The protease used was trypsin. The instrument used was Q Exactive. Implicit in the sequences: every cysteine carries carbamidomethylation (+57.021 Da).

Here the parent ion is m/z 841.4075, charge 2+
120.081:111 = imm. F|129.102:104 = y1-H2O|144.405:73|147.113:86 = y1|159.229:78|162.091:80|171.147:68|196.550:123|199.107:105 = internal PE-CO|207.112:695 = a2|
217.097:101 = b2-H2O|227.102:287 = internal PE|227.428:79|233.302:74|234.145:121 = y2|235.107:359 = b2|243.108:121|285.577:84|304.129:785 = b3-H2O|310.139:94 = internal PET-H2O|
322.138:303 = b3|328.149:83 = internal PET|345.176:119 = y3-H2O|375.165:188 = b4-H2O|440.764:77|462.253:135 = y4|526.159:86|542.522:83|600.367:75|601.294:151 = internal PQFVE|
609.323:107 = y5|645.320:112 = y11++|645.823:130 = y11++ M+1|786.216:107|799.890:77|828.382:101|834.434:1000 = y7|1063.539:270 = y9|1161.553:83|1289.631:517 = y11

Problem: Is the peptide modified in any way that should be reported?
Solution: No, nothing to report.

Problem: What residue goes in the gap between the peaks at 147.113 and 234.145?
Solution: Difference 87.032, in line with serine (S) (residue mass 87.032).

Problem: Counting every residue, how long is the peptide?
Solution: 15 residues.

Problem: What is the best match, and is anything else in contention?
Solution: SFSAPETQPQFVESK
Certainty: 0.99

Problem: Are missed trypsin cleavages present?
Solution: No, none.

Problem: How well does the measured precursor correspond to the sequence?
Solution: A theoretical m/z of 841.4070 puts the error at +0.6 ppm.

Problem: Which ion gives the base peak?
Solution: The m/z 834.434 peak is y7, meaning the last 7 residues (PQFVESK), charge 1+.

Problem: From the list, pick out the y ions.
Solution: y1, y2, y4, y5, y7, y9 and y11.